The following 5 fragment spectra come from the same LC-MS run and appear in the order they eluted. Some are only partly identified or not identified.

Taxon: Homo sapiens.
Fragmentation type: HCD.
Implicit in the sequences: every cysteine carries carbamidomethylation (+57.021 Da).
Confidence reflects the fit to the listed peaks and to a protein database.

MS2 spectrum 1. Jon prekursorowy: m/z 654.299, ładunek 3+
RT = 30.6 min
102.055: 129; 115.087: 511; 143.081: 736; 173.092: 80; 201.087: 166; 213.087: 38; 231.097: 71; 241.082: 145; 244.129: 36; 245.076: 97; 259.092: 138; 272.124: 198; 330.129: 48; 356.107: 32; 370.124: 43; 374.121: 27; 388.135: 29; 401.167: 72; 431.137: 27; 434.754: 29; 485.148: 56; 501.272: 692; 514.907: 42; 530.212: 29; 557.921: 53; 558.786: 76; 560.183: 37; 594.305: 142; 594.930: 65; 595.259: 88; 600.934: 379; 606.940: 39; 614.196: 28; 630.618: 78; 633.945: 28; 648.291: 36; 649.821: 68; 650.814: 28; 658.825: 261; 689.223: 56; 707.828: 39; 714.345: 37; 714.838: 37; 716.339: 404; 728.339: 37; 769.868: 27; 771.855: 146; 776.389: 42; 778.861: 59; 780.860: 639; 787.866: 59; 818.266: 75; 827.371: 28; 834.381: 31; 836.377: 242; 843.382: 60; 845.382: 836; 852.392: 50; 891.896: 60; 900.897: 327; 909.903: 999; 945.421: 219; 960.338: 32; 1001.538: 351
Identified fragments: 776.389 [y6+]; 1001.538 [y8+ +PK]; 501.272 [y8++]; 558.786 [y9++ +D]; 594.305 [y10++ +A]; 658.825 [y11++ +E]; 716.339 [y12++ +D]; 780.860 [y13++ +E]; 845.382 [y14++ +E]; 909.903 [y15++ +E]; 606.940 [y15+++]; 945.421 [y16++ +A]; 630.618 [y16+++]; 143.081 [b2+ +AA]; 272.124 [b3+ +E]; 401.167 [b4+ +E]; 530.212 [b5+ +E]; 960.338 [b9+]; 245.076 [y2-H2O+]; 649.821 [y11-H2O++]; 707.828 [y12-NH3++]; 771.855 [y13-H2O++]; 836.377 [y14-H2O++]; 900.897 [y15-H2O++]; 115.087 [a2+]; 244.129 [a3+]; 648.291 [prec-H2O+++]; 173.092 [internal-AE-CO]; 201.087 [internal-AE]; 213.087 [internal-DP]; 231.097 [internal-TE]; 241.082 [internal-EE-H2O]; 259.092 [internal-EE]; 330.129 [internal-AEE]; 356.107 [internal-EED-H2O]; 370.124 [internal-EEE-H2O]; 374.121 [internal-EED]; 388.135 [internal-EEE]; 431.137 [internal-DEAD]; 102.055 [immonium E]
Candidate: AAEEEDEADPKRQKTEN(+0.98)
Chance of being right: 0.95
Runners-up: n/a
Mods: deamidation on N17 | Matched intensity: 85%

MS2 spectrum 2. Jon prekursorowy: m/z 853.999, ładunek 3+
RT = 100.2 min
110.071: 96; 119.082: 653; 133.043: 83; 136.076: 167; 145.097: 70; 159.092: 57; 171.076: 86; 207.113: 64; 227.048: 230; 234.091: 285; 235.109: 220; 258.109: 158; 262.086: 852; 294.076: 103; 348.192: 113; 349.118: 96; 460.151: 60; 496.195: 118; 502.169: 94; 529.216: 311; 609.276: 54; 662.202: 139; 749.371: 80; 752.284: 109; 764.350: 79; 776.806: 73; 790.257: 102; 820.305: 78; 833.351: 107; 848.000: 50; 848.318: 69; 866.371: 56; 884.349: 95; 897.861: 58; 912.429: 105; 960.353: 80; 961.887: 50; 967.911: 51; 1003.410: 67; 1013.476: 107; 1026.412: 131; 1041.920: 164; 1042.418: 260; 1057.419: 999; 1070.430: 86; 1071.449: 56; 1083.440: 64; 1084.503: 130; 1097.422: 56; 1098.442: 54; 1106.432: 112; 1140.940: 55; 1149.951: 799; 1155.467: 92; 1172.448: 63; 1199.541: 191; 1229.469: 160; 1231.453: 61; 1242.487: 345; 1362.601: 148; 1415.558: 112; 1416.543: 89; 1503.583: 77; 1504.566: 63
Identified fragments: 294.076 [y2+ +CD]; 502.169 [y4+ +HA]; 662.202 [y5+ +C]; 790.257 [y6+ +Q]; 960.353 [y8+ +GL]; 1057.419 [y9+ +P]; 529.216 [y9++]; 1172.448 [y10+ +D]; 1229.469 [y11+ +G]; 1415.558 [y12+ +W]; 776.806 [y13++ +H]; 833.351 [y14++ +L]; 897.861 [y15++ +E]; 961.887 [y16++ +Q]; 1041.920 [y17++ +C]; 1106.432 [y18++ +E]; 1149.951 [y19++ +S]; 262.086 [b2+ +TC]; 349.118 [b3+ +S]; 1503.583 [b12+]; 752.284 [b12++]; 1098.442 [b18++]; 1097.422 [y18-H2O++]; 1140.940 [y19-H2O++]; 460.151 [b4-H2O+]; 820.305 [b14-H2O++]; 234.091 [a2+]; 848.000 [prec-H2O+++]; 848.318 [prec-NH3+++]; 258.109 [internal-QE]; 496.195 [internal-HWGD]; 110.071 [immonium H]; 133.043 [immonium C(cam)]; 159.092 [immonium W]; 1042.418 [y17++ M+1]
Candidate: TCSECQELHWGDPGLQCHACD
Chance of being right: 0.99
Runners-up: n/a
Mods: only the fixed ones | Matched intensity: 62%

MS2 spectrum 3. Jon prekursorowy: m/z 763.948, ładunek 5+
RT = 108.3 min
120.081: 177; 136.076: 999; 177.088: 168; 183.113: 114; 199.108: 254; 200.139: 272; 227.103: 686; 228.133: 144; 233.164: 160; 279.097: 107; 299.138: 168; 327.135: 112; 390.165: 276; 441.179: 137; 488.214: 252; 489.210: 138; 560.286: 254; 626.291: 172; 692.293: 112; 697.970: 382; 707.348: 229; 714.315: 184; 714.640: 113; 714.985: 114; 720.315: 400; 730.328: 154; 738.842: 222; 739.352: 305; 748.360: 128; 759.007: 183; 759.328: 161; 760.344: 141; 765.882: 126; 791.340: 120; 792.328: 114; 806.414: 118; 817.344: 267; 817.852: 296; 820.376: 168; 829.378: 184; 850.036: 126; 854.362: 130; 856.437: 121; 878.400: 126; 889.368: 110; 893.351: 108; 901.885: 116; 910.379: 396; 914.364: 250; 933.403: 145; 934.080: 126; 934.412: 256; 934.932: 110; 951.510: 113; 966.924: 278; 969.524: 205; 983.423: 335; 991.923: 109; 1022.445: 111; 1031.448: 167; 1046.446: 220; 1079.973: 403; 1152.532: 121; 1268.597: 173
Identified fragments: 177.088 [y2+ +SA]; 489.210 [y12+++]; 817.344 [y14++ +PA]; 910.379 [y16++ +GE]; 966.924 [y17++ +L]; 1031.448 [y18++ +E]; 1079.973 [y19++ +P]; 720.315 [y19+++]; 850.036 [y22+++ +PEY]; 228.133 [b2+ +QV]; 1268.597 [b10+]; 829.378 [b13++ +PEY]; 1022.445 [y18-H2O++]; 488.214 [b4-H2O+]; 626.291 [b10-NH3++]; 738.842 [b12-H2O++]; 820.376 [b13-H2O++]; 200.139 [a2+]; 760.344 [prec-H2O^5]; 199.108 [internal-TP]; 227.103 [internal-PE]; 279.097 [internal-YD]; 299.138 [internal-YY-CO]; 327.135 [internal-YY]; 390.165 [internal-PEY]; 441.179 [internal-NYY]; 136.076 [immonium Y]; 817.852 [y14++ M+1]
Candidate: QVYDPKYCLTPEYPELGEPAHNHHAHNYYN(+0.98)SA
Chance of being right: 0.30
Runners-up: QVYDPKYCLTPEYPELGEPAHNHHAHN(+0.98)YYNSA (confidence 0.30); QVYDPKYCLTPEYPELGEPAHN(+0.98)HHAHNYYNSA (confidence 0.30)

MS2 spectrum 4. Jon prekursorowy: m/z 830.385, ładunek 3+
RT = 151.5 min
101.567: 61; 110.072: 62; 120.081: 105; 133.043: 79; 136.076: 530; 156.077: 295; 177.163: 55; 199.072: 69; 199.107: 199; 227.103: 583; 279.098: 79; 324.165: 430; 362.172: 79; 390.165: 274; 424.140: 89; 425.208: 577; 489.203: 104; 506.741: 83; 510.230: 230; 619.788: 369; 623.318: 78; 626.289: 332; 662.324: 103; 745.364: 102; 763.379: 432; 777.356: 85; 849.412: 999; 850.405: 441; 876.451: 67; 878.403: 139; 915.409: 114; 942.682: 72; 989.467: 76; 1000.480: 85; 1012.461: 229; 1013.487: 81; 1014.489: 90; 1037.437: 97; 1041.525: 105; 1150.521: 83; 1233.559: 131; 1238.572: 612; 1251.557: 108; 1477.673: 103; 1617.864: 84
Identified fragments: 156.077 [y1+ +H]; 324.165 [y3+ +PA]; 510.230 [y5+ +GE]; 623.318 [y6+ +L]; 849.412 [y8+ +PE]; 425.208 [y8++]; 1012.461 [y9+ +Y]; 506.741 [y9++]; 1238.572 [y11+ +PE]; 619.788 [y11++]; 489.203 [b4+]; 1037.437 [b8+]; 1150.521 [b9+ +L]; 1251.557 [b10+ +T]; 626.289 [b10++]; 1477.673 [b12+ +PE]; 1233.559 [b10-H2O+]; 199.107 [internal-TP]; 227.103 [internal-PE]; 279.098 [internal-YD]; 390.165 [internal-PEY]; 763.379 [internal-PKYCLT]; 110.072 [immonium H]; 133.043 [immonium C(cam)]; 136.076 [immonium Y]
Candidate: (-17.03)-QVYDPKYCLTPEYPELGEPAH
Chance of being right: 0.99
Runners-up: n/a
Mods: cyclisation to pyroglutamate on the N-terminus | Matched intensity: 77%

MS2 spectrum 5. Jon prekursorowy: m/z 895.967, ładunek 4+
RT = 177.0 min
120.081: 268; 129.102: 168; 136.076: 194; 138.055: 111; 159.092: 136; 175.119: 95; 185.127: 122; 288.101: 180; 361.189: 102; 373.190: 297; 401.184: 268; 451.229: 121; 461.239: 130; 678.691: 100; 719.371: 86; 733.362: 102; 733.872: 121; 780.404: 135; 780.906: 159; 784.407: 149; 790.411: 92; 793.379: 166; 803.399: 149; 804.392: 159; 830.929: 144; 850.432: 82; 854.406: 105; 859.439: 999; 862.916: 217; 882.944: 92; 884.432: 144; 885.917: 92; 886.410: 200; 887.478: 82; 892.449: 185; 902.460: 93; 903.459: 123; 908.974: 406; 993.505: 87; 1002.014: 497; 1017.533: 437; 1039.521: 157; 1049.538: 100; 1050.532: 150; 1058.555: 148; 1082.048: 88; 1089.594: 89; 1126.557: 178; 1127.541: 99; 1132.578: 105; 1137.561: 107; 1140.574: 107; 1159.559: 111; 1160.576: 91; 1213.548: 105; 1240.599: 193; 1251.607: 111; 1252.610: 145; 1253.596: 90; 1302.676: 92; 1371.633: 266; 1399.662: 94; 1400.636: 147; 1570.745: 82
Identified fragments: 175.119 [y1+ +R]; 780.404 [y15++]; 830.929 [y16++ +T]; 859.439 [y17++ +G]; 908.974 [y18++ +V]; 1002.014 [y19++ +W]; 1058.555 [y20++ +L]; 1302.676 [b13+]; 733.362 [b14++ +Y]; 882.944 [b16++ +LW]; 850.432 [y17-H2O++]; 993.505 [y19-NH3++]; 1049.538 [y20-H2O++]; 780.906 [b15-H2O++]; 120.081 [immonium F]; 136.076 [immonium Y]; 159.092 [immonium W]
Candidate: SNDAFVLKTPSAAYLWVGTGASEAEKTGAQELLR
Chance of being right: 0.90
Runners-up: n/a
Mods: none | Matched intensity: 36%